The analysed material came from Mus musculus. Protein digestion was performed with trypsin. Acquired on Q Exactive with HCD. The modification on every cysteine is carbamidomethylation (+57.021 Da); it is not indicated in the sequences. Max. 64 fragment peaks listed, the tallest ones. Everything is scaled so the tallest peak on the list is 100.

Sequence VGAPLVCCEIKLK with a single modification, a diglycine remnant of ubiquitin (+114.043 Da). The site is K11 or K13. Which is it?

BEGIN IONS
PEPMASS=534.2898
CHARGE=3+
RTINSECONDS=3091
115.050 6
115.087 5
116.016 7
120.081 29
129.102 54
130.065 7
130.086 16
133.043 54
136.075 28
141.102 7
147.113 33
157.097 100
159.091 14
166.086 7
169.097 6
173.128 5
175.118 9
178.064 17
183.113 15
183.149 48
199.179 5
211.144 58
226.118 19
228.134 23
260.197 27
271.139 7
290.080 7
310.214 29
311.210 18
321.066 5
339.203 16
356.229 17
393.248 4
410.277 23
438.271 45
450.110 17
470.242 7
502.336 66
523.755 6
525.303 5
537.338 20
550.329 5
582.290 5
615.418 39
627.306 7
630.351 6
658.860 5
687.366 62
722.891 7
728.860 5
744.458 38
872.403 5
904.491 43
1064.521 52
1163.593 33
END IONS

Assigned site K11: VGAPLVCCEIK(+114.04)LK. The observation of y1 at 147.113 and y2 at 260.197 is consistent with K11 and inconsistent with K13.

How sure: 0.99
Interpreted peaks: 129.102 = a2, 130.086 = y1-NH3, 133.043 = Imm-C(cam), 141.102 = internal AP-CO, 147.113 = y1, 157.097 = b2, 169.097 = internal AP, 183.149 = internal PL-CO, 211.144 = internal PL, 226.118 = internal GAP, 228.134 = b3, 260.197 = y2, 290.080 = internal CE, 310.214 = internal PLV, 321.066 = internal CC, 339.203 = internal GAPL, 356.229 = internal IK(+114.04), 410.277 = a5, 438.271 = b5, 450.110 = internal CCE, 470.242 = internal PLVC, 502.336 = y3, 523.755 = y7-H2O^2, 537.338 = b6, 615.418 = y4, 687.366 = y10^2, 722.891 = y11^2, 744.458 = y5, 904.491 = y6, 1064.521 = y7, 1163.593 = y8